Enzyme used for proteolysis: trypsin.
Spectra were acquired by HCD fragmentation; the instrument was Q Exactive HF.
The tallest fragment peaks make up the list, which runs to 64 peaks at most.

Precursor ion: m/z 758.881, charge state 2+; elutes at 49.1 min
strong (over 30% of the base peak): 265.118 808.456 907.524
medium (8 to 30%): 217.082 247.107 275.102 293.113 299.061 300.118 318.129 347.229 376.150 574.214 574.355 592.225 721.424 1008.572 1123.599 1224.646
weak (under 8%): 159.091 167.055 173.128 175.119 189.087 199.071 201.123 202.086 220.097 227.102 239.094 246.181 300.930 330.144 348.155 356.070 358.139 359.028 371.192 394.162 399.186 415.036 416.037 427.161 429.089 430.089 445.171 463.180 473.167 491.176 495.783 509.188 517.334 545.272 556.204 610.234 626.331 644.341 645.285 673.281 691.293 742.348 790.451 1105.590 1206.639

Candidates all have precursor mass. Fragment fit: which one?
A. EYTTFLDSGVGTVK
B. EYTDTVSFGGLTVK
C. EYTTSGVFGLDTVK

It's B: EYTDTVSFGGLTVK.

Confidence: 99%
Marked peaks: 173.128 is int(TV-CO), 189.087 is int(TD-CO), 199.071 is int(TD-H2O), 201.123 is int(TV), 217.082 is int(TD), 246.181 is y2, 265.118 is a2, 275.102 is b2-H2O, 293.113 is b2, 300.118 is int(TDT-H2O), 318.129 is int(TDT), 347.229 is y3, 376.150 is b3-H2O, 394.162 is b3, 491.176 is b4-H2O, 495.783 is y10-H2O^2+, 509.188 is b4, 517.334 is y5, 574.355 is y6, 592.225 is b5-H2O, 610.234 is b5, 691.293 is b6-H2O, 721.424 is y7, 790.451 is y8-H2O, 808.456 is y8, 907.524 is y9, 1008.572 is y10, 1105.590 is y11-H2O, 1123.599 is y11, 1206.639 is y12-H2O, 1224.646 is y12